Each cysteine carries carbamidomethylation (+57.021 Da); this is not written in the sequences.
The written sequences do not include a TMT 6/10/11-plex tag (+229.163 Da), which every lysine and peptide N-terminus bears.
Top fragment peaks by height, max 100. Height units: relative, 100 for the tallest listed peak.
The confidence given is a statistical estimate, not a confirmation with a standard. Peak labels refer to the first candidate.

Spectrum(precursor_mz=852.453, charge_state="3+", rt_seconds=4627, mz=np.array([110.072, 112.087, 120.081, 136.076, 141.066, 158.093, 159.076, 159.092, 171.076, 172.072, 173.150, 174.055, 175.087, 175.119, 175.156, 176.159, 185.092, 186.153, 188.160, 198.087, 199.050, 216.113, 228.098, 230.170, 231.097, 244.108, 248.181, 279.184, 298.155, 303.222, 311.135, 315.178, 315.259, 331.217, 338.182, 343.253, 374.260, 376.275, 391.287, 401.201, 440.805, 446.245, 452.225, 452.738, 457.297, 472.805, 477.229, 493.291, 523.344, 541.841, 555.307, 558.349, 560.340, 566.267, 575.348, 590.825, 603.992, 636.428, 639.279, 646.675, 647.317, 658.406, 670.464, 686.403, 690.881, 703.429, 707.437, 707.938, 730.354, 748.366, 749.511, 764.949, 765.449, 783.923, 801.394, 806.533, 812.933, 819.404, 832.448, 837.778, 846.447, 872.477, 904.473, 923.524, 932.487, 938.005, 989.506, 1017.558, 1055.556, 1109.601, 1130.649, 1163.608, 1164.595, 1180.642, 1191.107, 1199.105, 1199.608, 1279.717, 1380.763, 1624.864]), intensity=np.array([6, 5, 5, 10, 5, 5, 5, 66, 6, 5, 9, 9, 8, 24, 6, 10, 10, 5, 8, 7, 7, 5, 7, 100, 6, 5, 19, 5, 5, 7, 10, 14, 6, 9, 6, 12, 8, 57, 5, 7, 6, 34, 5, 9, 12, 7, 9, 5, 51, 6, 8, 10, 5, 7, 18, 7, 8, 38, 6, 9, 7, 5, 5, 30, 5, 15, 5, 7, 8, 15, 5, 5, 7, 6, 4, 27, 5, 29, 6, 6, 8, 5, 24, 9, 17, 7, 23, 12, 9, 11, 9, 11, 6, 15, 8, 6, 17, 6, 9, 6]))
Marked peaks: y1 175.119 | y2 338.182 | y3 452.225 | y4 566.267 | y5 923.524 | y6 1109.601 | y6(2+) 555.307 | y7 1180.642 | y7(2+) 590.825 | y8 1279.717 | y9 1380.763 | y9(2+) 690.881 | y10(2+) 783.923 | y17(2+) 1055.556 | b1 331.217 | b2 446.245 | b5 647.317 | b6 748.366 | b7 819.404 | b8 932.487 | b9 989.506 | b18(2+) 1191.107 | y1-17 158.093 | y7-17 1163.608 | b6-18 730.354 | b7-18 801.394 | a1 303.222 | parent-18(3+) 846.447 | immonium R-17 112.087 | immonium Y 136.076 | immonium W 159.092 | tag ion 230.170
Call: TDGSGTALGWTVAWKNNYR
Probability correct: 0.99
Alternative assignments: none found
PTMs: only the fixed ones
Monoisotopic mass: 2554.3334 Da
Matched intensity: 41%
Bond coverage: 16 of 18
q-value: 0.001
From protein: Streptavidin (P22629)
Order not shown by the fragments: G3-G5

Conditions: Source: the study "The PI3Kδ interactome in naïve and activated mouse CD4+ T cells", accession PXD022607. Sample source (organism): Mus musculus. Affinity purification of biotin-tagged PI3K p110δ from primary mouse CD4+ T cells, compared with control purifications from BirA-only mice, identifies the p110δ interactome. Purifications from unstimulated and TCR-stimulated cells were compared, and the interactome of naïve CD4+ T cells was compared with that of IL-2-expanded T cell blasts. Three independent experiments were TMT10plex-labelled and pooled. Sample conditions: material: CD4+ T cell blasts; extract: streptavidin affinity purification; mixed: p110δ-AviTag vs control pull-down, unstimulated vs TCR-stimulated. The proteins underwent trypsin digestion. Instrument: Q Exactive Plus, HCD.